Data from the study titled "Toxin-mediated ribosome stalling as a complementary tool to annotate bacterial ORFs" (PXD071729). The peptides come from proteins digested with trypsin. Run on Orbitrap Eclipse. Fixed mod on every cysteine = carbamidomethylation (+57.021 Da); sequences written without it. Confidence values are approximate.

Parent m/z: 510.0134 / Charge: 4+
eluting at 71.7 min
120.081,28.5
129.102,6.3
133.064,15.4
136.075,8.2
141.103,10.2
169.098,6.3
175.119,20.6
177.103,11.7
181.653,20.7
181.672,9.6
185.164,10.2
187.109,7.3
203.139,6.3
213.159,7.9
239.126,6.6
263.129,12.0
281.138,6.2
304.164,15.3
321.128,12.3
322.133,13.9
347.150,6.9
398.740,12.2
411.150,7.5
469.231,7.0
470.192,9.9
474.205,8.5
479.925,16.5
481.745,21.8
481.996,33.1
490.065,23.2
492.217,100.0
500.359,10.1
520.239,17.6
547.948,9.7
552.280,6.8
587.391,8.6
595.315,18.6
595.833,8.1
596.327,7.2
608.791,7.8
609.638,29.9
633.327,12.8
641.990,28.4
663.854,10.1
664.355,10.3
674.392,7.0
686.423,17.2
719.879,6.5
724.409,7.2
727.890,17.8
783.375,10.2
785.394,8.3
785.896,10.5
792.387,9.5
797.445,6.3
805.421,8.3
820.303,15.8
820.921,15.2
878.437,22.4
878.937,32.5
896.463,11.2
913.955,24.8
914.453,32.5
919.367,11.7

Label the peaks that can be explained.
y1 175.12 | y10²⁺ 663.85 | y11²⁺ 727.89 | y12²⁺ 785.39 | y13²⁺ 820.92 | y14²⁺ 878.44 | y15²⁺ 913.96 | y15³⁺ 609.64 | y16³⁺ 641.99 | y16⁴⁺ 481.75 | internal-PADAD 470.19 | Imm-F 120.08 | y16⁴⁺ isotope 482.00 | y10²⁺ isotope 664.36 | y12²⁺ isotope 785.90 | y14²⁺ isotope 878.94 | y15²⁺ isotope 914.45

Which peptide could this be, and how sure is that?
1) IPADADQHERPVIFLCR (confidence 99%)